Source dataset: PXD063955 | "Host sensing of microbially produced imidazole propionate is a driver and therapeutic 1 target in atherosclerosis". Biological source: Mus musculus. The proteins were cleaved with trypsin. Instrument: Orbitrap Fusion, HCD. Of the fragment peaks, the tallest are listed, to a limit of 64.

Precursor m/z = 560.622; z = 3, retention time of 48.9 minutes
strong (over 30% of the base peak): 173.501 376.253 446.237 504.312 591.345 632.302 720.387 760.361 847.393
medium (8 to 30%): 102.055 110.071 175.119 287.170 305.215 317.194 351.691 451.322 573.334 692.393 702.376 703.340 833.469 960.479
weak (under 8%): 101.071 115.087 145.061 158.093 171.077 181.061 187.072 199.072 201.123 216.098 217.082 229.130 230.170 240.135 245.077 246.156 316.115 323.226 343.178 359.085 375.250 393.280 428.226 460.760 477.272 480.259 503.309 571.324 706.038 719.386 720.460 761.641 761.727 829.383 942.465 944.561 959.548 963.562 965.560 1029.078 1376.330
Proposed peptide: [+304.2071]-AQSELSGAADEAAR
Chance of being right: 99%
Share of listed intensity explained: 76% | Bonds covered: 12 of 13 | Taxon: Mus musculus | Order taken from the database: A9-D10
Assigned peaks:
m/z 101.071: imm Q
m/z 102.055: imm E
m/z 145.061: internal-SG
m/z 158.093: y1-NH3+
m/z 175.119: y1+
m/z 187.072: internal-AD
m/z 199.072: internal-SE-H2O
m/z 201.123: internal-LS
m/z 216.098: internal-QS
m/z 217.082: internal-SE
m/z 229.130: y2-NH3+
m/z 245.077: internal-DE
m/z 246.156: y2+
m/z 305.215: whole tag
m/z 316.115: internal-ADE
m/z 317.194: y3+
m/z 376.253: b1+
m/z 428.226: y4-H2O+
m/z 446.237: y4+
m/z 504.312: b2+
m/z 573.334: b3-H2O+
m/z 591.345: b3+
m/z 632.302: y6+
m/z 692.393: a4+
m/z 702.376: b4-H2O+
m/z 703.340: y7+
m/z 720.387: b4+
m/z 760.361: y8+
m/z 829.383: y9-H2O+
m/z 833.469: b5+
m/z 847.393: y9+
m/z 942.465: y10-H2O+
m/z 960.479: y10+